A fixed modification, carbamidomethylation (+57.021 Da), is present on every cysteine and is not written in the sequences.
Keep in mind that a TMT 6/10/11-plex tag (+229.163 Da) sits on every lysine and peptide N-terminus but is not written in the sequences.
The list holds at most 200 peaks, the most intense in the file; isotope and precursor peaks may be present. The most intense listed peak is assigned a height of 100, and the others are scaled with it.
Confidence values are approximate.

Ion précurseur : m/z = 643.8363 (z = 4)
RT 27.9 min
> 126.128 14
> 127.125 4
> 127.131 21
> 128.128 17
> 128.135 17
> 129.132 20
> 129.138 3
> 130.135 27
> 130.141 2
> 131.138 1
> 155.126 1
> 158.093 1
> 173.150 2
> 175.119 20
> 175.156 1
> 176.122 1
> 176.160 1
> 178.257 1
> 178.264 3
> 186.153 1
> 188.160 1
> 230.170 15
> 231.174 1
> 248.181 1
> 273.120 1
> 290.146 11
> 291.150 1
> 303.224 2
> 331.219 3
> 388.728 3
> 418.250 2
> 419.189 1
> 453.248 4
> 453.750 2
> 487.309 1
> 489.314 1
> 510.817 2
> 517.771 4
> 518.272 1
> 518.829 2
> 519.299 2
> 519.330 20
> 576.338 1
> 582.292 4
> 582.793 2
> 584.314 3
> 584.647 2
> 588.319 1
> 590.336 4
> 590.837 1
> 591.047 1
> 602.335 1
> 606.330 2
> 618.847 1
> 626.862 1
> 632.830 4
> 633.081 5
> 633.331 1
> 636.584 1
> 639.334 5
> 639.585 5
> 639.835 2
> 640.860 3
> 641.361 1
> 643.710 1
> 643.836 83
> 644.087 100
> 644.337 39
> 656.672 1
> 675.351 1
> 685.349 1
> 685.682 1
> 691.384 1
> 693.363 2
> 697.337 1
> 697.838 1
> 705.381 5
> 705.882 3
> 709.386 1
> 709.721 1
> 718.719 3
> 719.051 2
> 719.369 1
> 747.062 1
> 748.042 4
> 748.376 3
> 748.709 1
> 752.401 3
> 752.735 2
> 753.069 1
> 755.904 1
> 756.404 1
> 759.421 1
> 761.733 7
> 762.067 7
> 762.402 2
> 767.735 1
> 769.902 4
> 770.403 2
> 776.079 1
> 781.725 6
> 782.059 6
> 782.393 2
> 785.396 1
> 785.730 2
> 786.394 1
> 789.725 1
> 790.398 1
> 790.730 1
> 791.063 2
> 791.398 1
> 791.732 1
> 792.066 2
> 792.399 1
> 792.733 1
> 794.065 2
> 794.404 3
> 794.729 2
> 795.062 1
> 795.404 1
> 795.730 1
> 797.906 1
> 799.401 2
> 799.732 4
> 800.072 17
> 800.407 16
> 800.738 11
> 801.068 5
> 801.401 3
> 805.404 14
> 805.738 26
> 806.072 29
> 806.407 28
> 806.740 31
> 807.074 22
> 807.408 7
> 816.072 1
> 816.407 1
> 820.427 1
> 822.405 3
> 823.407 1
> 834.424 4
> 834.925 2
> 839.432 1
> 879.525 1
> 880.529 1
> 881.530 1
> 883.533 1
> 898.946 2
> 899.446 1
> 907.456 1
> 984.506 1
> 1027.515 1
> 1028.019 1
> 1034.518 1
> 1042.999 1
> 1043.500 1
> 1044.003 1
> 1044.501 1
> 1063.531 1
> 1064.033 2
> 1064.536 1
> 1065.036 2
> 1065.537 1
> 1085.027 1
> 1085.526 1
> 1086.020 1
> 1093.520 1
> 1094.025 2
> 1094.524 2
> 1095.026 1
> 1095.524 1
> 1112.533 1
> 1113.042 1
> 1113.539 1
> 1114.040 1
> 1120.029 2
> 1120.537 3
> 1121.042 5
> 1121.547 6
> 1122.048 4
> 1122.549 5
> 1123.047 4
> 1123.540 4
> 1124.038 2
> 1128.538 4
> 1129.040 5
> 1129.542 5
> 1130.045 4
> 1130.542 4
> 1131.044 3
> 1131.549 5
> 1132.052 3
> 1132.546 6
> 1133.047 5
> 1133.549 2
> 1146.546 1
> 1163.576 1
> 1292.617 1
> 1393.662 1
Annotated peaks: 175.119 = y1 +R, 290.146 = y2 +D, 419.189 = y3 +E, 388.728 = y4++ +K, 453.248 = y5++ +E, 517.771 = y6++ +E, 1163.576 = y7 +E, 582.292 = y7++, 1292.617 = y8 +E, 1393.662 = y9 +T, 697.337 = y9++, 584.314 = y10+++ +K, 1027.515 = y13++ +SSE, 685.349 = y13+++, 748.042 = y15+++ +ST, 331.219 = b1 +T, 418.250 = b2 +S, 519.299 = b3 +T, 606.330 = b4 +S, 693.363 = b5 +S, 822.405 = b6 +E, 590.336 = b7++ +K, 640.860 = b8++ +T, 705.381 = b9++ +E, 769.902 = b10++ +E, 834.424 = b11++ +E, 898.946 = b12++ +E, 718.719 = b13+++ +K, 761.733 = b14+++ +E, 800.072 = b15+++ +D, 158.093 = y1-NH3, 273.120 = y2-NH3, 759.421 = y4-NH3, 1146.546 = y7-NH3, 588.319 = b4-H2O, 675.351 = b5-H2O, 303.224 = a1, 639.334 = parent-H2O++++, 639.585 = parent-NH3++++, 643.836 = parent++++, 487.309 = EK internal, 602.335 = KED internal, 230.170 = tag ion, 126.128 = tag reporter, 127.125 = tag reporter, 127.131 = tag reporter, 128.128 = tag reporter, 128.135 = tag reporter, 129.132 = tag reporter, 129.138 = tag reporter, 130.135 = tag reporter, 130.141 = tag reporter, 131.138 = tag reporter, 176.122 = y1 M+1, 231.174 = tag ion M+1, 291.150 = y2 M+1, 453.750 = y5++ M+1, 518.272 = y6++ M+1, 582.793 = y7++ M+1, 584.647 = y10+++ M+1, 590.837 = b7++ M+1, 639.835 = parent-NH3++++ M+1, 641.361 = b8++ M+1, 644.087 = parent++++ M+1, 644.337 = parent++++ M+2, 685.682 = y13+++ M+1, 697.838 = y9++ M+1, 705.882 = b9++ M+1, 719.051 = b13+++ M+1, 748.376 = y15+++ M+1, 748.709 = y15+++ M+2, 762.067 = b14+++ M+1, 762.402 = b14+++ M+2, 770.403 = b10++ M+1, 800.407 = b15+++ M+1, 800.738 = b15+++ M+2, 801.068 = b15+++ M+3, 823.407 = b6 M+1, 834.925 = b11++ M+1, 899.446 = b12++ M+1, 1028.019 = y13++ M+1
Top candidate: TSTSSEKTEEEEKEDR
Probability: 0.99
Elemental formula: C97[13C]12H181N24[15N]3O43 | Precursor error: +1.6 ppm | Share of listed intensity explained: 60% | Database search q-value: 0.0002 | Neutral mass: 2571.316 Da

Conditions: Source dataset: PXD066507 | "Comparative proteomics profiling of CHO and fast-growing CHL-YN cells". Material from Cricetulus griseus was analysed. Recorded for this sample: tmt channels: CHO-K1-IgG cells, CHL-YN-IgG cells, lung tissue (triplicates); fraction: 12. Protease: trypsin. Spectra from Orbitrap Fusion Lumos, fragmentation method HCD.